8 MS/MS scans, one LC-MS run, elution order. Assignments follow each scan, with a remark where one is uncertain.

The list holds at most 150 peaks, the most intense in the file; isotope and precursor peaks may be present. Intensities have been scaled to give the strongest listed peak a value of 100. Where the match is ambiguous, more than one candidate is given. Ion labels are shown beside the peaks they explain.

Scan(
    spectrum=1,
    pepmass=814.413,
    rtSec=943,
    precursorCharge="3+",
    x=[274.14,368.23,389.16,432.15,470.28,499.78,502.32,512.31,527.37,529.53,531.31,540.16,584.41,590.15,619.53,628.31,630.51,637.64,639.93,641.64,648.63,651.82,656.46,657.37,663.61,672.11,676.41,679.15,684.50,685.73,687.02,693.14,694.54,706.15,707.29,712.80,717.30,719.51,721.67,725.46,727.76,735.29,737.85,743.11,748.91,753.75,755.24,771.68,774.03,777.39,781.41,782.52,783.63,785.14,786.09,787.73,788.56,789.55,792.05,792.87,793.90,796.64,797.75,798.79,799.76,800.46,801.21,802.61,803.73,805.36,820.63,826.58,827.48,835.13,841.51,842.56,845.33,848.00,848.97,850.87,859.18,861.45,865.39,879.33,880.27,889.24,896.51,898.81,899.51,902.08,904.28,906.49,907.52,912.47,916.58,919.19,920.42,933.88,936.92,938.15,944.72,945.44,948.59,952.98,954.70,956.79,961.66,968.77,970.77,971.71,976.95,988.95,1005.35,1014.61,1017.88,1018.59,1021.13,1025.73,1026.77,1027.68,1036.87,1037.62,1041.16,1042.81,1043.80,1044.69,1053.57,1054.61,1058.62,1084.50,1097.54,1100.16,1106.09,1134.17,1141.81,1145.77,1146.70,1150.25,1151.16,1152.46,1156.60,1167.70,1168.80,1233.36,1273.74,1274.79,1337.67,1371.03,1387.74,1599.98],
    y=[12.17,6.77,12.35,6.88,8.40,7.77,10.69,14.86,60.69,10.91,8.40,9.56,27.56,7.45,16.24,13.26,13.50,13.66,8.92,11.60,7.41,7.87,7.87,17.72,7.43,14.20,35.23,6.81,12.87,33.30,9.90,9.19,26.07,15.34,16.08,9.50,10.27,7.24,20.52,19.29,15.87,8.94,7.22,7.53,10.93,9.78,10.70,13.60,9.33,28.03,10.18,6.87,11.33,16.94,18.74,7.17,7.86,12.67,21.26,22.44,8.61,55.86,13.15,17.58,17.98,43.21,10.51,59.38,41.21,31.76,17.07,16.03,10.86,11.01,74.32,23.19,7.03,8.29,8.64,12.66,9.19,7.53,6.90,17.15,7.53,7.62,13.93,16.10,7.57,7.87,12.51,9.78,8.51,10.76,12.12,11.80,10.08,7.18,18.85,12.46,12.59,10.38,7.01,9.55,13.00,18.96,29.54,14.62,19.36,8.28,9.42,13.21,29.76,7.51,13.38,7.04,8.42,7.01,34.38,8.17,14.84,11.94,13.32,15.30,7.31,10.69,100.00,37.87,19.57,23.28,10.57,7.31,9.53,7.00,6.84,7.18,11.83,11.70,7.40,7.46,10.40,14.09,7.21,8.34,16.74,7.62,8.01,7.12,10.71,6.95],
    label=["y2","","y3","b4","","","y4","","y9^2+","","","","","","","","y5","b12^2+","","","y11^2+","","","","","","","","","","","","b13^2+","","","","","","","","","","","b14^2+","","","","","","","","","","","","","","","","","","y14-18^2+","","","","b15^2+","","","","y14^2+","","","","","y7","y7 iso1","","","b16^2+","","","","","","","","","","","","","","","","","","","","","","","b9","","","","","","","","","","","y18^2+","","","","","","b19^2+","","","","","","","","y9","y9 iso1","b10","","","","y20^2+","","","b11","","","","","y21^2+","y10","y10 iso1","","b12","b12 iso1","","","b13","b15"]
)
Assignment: KTTTSPSQNLSQNPDPNQIDVR as its M+1 isotope
Certainty: 0.95
Elemental formula: C100H166N32O39; Intensity explained: 32%; Cleavages seen: 16 of 21; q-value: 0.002; Measured neutral mass: 2440.217 Da (M+1 peak); Order not shown by the fragments: S5-Q8, V21-R22

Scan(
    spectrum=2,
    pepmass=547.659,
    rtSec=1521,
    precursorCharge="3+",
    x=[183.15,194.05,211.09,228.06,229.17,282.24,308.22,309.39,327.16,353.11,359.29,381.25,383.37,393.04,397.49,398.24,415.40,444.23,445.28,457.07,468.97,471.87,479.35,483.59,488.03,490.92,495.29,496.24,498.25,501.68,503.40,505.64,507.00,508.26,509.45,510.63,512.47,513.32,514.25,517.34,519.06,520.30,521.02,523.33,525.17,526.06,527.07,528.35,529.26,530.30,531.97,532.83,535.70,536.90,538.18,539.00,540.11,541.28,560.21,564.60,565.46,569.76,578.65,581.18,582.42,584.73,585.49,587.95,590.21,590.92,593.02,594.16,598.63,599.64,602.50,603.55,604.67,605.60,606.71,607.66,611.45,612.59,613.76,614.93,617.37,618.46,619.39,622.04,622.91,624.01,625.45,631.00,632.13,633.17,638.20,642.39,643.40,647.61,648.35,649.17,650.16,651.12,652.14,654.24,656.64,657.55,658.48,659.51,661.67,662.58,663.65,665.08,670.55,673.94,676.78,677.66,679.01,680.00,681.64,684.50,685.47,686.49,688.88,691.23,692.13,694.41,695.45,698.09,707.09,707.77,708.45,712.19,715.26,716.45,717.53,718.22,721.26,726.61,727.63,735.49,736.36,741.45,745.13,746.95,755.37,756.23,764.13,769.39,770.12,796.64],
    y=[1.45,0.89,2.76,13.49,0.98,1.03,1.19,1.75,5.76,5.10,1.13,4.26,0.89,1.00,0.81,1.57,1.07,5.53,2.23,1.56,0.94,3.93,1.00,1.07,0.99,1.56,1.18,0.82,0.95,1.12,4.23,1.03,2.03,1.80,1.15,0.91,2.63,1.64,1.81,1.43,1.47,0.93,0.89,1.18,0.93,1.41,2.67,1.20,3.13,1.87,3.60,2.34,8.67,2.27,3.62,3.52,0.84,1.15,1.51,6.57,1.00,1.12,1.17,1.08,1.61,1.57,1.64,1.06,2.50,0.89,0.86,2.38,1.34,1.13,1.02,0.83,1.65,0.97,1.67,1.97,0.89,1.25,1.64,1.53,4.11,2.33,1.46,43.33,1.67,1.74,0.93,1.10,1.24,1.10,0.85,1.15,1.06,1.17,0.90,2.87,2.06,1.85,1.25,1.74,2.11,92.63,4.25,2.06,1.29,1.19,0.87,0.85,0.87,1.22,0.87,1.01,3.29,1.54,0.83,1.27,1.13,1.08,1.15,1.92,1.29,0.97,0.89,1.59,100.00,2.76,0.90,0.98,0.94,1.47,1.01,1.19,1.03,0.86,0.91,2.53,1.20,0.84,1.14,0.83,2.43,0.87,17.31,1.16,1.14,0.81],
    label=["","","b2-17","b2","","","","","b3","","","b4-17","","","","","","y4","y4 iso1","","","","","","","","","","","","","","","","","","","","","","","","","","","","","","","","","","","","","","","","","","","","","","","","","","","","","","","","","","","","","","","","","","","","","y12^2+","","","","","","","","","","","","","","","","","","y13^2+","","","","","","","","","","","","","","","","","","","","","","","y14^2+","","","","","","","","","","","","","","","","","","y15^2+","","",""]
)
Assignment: LNVADNTGAKIVGVIR as its M+1 isotope
Certainty: 0.98
Elemental formula: C71H126N22O22; Intensity explained: 56%; Cleavages seen: 5 of 15; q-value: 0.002; Measured neutral mass: 1639.955 Da (M+1 peak); Order not shown by the fragments: D5-V12, G13-R16

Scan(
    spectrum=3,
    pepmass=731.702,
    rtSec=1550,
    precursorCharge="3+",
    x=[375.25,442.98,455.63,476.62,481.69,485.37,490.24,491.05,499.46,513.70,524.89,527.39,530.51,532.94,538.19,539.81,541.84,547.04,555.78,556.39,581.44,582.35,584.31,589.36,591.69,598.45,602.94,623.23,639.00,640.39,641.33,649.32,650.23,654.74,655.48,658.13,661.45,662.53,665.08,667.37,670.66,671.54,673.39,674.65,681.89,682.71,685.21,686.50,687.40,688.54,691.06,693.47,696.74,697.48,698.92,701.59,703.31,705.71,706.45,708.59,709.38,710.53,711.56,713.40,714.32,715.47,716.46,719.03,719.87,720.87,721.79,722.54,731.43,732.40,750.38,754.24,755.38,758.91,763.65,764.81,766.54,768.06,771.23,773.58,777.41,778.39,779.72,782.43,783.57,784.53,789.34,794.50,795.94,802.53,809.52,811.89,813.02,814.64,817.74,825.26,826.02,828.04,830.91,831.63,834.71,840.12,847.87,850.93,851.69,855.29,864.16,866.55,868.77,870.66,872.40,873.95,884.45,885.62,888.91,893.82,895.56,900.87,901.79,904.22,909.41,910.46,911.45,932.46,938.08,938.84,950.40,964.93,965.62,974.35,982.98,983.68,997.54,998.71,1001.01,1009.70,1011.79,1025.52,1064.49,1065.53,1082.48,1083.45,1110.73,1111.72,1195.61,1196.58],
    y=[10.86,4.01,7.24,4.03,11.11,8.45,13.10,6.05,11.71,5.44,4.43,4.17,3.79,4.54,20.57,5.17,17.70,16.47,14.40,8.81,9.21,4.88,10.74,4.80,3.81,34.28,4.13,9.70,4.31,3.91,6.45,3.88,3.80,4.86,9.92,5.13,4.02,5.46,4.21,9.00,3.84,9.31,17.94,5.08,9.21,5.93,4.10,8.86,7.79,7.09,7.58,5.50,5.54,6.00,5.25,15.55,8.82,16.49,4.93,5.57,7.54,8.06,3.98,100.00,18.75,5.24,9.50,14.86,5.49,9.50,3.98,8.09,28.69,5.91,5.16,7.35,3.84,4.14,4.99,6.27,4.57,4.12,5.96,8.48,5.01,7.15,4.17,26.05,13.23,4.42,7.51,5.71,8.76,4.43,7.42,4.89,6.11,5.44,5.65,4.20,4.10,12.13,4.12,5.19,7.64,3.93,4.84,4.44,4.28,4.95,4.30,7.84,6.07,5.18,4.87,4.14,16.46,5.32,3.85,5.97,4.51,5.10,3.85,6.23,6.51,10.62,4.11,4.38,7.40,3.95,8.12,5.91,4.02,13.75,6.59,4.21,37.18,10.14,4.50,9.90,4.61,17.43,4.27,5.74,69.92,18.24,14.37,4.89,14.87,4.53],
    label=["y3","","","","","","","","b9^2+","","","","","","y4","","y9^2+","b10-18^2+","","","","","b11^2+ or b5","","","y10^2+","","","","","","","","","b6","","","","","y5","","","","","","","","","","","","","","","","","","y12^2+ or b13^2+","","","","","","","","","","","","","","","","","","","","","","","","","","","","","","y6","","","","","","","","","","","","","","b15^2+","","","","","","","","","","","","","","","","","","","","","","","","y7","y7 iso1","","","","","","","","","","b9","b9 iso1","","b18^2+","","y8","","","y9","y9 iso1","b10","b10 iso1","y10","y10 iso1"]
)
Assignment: KVLNEAQTLIGDQDEYEAR as its M+1 isotope
Certainty: 0.99
Elemental formula: C93H150N26O35; Intensity explained: 31%; Cleavages seen: 10 of 18; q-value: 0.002; Measured neutral mass: 2192.084 Da (M+1 peak); Order not shown by the fragments: K1-A6, Q7-L9, E17-A18

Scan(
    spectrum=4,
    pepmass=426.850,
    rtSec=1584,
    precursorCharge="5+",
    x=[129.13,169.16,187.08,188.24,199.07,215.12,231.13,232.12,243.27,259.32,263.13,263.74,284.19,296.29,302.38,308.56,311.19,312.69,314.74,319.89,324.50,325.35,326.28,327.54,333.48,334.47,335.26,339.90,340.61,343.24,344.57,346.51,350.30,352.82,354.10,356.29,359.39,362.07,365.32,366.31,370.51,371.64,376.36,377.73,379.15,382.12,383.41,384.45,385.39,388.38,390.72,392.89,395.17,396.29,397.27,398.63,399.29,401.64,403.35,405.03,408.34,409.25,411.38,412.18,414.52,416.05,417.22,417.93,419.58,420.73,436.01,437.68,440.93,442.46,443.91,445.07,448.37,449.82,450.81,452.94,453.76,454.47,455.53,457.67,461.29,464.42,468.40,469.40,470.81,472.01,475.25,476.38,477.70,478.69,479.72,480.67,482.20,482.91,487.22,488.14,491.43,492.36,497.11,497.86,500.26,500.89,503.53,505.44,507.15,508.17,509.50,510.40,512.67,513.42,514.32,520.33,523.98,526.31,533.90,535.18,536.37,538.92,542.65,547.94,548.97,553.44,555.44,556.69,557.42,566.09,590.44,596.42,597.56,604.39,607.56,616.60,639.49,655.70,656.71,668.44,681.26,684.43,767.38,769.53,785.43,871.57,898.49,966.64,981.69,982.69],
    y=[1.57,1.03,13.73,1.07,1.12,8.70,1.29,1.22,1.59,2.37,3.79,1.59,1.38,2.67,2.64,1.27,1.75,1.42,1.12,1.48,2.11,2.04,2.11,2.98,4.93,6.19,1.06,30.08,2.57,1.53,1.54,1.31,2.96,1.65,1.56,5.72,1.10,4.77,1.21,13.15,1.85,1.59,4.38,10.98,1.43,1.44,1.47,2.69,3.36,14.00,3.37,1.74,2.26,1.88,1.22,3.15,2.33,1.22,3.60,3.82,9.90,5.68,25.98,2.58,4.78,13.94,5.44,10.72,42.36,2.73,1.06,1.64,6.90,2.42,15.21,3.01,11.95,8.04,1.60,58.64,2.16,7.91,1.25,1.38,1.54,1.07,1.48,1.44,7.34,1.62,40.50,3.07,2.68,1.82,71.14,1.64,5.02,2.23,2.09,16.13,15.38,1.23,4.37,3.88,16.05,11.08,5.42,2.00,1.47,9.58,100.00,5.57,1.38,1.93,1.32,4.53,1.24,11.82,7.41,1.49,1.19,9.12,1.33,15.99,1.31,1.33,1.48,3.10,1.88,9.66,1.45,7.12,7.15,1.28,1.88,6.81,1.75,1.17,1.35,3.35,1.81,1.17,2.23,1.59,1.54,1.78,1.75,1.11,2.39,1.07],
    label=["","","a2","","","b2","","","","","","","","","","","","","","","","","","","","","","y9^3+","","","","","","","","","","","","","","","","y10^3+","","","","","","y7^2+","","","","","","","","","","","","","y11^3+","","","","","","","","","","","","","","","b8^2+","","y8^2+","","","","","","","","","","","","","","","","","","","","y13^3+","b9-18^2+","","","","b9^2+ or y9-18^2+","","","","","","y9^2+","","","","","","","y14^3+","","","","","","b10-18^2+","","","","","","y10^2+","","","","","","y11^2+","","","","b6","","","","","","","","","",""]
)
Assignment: TIKPLDTETIIESVKKTGR as its M+1 isotope
Certainty: 0.99
Elemental formula: C93H165N25O31; Intensity explained: 40%; Cleavages seen: 8 of 18; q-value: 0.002; Measured neutral mass: 2129.214 Da (M+1 peak); Order not shown by the fragments: T1-I2, K3-L5, T7-E8, S13-R19

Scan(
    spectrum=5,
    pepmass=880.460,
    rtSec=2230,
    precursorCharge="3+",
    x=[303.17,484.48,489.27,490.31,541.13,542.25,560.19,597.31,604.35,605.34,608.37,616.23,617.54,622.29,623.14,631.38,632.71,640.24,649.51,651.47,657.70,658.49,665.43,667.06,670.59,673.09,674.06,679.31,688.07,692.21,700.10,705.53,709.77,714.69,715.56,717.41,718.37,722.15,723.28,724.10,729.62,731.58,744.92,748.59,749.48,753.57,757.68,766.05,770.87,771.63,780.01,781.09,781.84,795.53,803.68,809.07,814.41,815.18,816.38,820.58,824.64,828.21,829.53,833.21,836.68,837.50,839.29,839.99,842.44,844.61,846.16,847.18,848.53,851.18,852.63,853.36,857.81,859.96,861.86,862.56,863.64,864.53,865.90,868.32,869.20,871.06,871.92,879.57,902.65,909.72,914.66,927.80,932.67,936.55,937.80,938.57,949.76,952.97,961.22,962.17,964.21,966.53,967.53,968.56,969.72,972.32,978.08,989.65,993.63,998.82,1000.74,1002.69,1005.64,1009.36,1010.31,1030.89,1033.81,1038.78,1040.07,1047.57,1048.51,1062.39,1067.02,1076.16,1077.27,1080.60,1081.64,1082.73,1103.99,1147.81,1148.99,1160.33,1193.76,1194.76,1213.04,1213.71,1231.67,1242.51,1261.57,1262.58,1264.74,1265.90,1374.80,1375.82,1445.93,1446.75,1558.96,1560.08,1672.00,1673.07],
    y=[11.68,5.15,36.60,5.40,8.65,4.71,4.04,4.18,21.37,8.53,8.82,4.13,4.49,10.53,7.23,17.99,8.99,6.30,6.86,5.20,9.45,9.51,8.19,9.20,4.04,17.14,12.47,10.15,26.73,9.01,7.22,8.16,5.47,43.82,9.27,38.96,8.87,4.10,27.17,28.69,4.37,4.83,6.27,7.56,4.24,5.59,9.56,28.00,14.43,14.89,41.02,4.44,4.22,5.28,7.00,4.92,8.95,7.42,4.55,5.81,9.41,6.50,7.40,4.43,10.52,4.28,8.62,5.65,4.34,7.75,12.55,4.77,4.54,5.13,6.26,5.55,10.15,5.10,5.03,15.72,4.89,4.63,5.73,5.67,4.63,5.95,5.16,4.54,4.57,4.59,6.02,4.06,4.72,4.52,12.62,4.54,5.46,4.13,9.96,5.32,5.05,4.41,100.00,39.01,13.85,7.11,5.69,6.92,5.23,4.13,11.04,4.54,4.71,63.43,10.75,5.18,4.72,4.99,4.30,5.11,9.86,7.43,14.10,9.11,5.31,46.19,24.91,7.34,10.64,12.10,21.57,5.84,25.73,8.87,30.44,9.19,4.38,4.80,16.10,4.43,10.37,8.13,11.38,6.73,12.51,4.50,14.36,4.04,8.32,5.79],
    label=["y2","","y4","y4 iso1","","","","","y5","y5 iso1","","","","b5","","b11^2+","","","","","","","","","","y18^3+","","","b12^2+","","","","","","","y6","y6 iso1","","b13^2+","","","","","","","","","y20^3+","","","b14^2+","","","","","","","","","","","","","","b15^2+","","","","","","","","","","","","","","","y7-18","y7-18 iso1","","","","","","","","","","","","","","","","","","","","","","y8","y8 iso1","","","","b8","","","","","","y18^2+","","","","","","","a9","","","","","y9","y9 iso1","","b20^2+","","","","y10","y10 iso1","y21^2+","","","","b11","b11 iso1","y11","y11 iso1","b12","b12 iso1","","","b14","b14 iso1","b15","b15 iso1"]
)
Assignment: TIEYDPNRSANIALISYIDGEKR as its M+1 isotope
Certainty: 0.98
Elemental formula: C115H184N32O39; Intensity explained: 49%; Cleavages seen: 14 of 22; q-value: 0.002; Measured neutral mass: 2638.358 Da (M+1 peak); Order not shown by the fragments: T1-I2, Y4-D5, P6-R8, S9-N11, S16-Y17, K22-R23

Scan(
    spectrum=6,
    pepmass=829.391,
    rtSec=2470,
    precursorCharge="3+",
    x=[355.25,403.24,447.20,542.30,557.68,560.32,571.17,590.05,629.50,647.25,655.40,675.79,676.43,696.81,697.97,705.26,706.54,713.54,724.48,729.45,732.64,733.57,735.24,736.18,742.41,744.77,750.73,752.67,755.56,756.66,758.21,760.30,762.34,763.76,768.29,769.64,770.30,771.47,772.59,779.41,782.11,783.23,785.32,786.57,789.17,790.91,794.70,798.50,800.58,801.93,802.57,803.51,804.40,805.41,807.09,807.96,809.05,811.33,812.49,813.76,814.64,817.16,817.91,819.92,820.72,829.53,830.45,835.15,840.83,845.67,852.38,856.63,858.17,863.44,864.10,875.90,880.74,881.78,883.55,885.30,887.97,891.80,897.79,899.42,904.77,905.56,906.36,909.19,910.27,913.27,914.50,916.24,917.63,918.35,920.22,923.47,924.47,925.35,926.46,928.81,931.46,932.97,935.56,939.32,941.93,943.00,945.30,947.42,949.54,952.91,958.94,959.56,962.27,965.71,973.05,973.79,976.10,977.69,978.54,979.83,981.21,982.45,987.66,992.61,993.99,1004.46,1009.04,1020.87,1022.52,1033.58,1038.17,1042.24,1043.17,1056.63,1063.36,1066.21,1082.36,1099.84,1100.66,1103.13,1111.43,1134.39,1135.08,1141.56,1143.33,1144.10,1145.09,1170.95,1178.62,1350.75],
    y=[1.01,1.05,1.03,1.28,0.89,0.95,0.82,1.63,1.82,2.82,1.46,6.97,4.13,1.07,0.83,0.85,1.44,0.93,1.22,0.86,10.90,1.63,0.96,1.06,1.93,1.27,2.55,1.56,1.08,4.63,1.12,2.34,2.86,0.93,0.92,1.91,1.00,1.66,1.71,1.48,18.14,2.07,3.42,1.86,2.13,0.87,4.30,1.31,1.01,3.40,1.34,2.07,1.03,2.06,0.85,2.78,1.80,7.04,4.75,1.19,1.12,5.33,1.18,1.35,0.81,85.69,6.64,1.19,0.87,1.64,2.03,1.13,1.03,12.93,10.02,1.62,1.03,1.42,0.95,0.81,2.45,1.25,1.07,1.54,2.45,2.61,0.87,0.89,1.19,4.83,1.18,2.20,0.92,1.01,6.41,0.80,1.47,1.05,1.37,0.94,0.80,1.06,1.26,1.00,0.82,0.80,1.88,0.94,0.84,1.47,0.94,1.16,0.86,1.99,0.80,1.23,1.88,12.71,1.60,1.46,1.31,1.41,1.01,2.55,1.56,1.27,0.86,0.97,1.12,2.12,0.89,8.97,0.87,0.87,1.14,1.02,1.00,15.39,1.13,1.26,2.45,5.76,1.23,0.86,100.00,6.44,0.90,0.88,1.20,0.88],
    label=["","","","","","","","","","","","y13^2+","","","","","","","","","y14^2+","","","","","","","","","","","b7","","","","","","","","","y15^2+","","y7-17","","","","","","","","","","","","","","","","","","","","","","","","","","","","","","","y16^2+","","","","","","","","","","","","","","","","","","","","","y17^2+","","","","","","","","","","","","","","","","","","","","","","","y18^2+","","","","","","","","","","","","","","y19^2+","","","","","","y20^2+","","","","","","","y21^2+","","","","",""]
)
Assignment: SLSDEDLYVIGDSAAM[Oxidation]FHNVTGK as its M+1 isotope
Certainty: 0.95
Elemental formula: C107H165N27O39S; Intensity explained: 38%; Cleavages seen: 9 of 22; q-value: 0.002; Measured neutral mass: 2485.151 Da (M+1 peak); Order not shown by the fragments: S1-L2, G11-K23

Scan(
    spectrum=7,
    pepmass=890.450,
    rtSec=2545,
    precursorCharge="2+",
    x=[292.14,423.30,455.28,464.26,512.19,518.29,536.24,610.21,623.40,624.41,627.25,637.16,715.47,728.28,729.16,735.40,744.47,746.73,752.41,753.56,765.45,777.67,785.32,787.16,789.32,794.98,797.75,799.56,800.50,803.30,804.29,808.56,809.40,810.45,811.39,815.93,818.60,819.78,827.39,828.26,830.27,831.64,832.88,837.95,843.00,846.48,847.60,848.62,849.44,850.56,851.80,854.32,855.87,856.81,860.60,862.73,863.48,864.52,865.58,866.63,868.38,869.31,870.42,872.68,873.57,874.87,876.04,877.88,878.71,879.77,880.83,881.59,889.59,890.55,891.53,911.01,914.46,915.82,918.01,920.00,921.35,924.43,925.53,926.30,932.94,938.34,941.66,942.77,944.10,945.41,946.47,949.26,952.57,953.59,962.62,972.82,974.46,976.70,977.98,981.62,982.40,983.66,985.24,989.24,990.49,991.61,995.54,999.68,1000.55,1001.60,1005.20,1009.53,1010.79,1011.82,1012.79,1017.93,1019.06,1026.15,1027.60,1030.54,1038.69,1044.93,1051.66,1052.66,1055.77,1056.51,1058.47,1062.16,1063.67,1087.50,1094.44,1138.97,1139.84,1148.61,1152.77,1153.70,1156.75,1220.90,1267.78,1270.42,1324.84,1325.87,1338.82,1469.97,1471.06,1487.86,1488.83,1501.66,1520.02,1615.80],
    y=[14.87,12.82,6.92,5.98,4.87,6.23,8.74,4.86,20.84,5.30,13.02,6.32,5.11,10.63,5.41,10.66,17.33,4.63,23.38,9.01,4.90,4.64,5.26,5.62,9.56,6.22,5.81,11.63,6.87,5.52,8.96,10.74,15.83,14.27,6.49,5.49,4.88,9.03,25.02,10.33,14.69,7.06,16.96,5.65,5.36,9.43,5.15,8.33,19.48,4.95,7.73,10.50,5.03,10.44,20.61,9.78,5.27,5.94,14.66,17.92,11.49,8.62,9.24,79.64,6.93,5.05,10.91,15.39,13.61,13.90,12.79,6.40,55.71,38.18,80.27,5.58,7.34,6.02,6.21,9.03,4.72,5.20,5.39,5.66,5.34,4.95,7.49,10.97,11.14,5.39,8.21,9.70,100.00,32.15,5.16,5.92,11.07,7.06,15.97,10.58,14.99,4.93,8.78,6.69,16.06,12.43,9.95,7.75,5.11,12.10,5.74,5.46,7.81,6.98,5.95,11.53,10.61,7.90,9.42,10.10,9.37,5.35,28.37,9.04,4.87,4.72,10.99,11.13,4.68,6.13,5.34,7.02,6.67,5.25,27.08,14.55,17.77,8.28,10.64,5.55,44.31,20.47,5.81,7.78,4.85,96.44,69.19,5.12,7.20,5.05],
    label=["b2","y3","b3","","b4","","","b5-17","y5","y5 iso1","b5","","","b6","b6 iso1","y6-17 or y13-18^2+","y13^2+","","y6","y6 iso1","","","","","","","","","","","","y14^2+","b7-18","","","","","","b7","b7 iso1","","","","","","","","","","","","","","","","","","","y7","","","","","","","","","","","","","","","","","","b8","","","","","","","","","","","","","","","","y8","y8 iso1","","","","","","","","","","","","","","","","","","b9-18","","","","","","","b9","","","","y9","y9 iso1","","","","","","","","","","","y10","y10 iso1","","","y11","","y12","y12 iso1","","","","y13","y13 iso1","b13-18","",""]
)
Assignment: YQYGDTVSLESLYLK as its M+1 isotope
Certainty: 0.99
Elemental formula: C82H123N17O27; Intensity explained: 38%; Cleavages seen: 11 of 14; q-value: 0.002; Measured neutral mass: 1778.885 Da (M+1 peak); Order not shown by the fragments: S11-L12, Y13-K15

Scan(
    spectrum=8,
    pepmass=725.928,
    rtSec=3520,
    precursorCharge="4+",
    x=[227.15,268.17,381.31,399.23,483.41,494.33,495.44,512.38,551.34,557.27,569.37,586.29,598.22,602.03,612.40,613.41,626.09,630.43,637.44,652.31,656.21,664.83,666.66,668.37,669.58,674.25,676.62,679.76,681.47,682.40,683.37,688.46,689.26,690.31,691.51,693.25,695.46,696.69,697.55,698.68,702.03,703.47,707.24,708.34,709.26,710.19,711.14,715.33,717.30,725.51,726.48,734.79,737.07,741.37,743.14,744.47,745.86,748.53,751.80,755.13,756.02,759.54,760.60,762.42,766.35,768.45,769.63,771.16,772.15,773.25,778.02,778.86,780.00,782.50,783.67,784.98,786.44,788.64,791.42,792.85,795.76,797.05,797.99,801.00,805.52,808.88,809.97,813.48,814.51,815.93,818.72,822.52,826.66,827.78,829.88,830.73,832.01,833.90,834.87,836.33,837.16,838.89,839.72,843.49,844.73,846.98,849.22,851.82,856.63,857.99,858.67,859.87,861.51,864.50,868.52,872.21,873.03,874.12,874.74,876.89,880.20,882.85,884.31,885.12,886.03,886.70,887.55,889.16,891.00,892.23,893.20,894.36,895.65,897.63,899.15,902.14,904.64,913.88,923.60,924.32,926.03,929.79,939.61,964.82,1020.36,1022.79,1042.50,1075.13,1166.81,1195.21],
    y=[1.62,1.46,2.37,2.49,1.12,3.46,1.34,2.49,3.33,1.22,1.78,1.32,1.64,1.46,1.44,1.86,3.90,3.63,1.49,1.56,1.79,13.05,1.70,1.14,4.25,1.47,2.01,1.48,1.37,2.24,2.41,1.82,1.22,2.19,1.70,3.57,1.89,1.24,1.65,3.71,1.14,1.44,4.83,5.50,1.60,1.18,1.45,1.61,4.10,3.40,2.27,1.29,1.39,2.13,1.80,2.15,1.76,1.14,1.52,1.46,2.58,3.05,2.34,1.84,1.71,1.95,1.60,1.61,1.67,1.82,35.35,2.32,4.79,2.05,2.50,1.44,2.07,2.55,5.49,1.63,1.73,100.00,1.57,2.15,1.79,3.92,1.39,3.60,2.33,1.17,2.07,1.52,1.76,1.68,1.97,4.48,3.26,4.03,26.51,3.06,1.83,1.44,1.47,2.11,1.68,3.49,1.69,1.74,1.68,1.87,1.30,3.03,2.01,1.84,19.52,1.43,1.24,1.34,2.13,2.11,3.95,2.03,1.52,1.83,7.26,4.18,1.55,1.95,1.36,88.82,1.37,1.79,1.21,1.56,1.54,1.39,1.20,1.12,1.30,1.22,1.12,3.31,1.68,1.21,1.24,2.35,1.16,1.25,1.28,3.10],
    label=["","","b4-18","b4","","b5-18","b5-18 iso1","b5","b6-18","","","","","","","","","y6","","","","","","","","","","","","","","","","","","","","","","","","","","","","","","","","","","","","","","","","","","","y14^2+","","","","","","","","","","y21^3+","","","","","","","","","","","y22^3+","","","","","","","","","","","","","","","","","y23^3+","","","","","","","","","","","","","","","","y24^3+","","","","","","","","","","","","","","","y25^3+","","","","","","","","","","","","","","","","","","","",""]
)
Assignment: IIATIGPSTQDYEVLKKLVLSGVSVIR as its M+1 isotope
Certainty: 0.80
Lower-ranked matches: IIATIGPSTQ[Deamidated]DYEVLKKLVLSGVSVIR, probability 0.10
Measured neutral mass: 2899.683 Da (M+1 peak)

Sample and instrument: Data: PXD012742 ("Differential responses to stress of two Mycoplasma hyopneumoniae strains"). The study covers Mesomycoplasma hyopneumoniae J and Mesomycoplasma hyopneumoniae 7448. The study compares proteome responses to heat and oxidative stress between a pathogenic (7448) and a non-pathogenic (J) strain of Mycoplasma hyopneumoniae. Cultures of each strain were grown under control or stress conditions, with biological replicates each analysed twice by LC-MS/MS. The sample: strain: 7448; treatment: control (no stress). Digestion enzyme: trypsin. Spectra were recorded on LTQ Orbitrap Elite using CID fragmentation. Fragment m/z values are accurate only to about 0.5.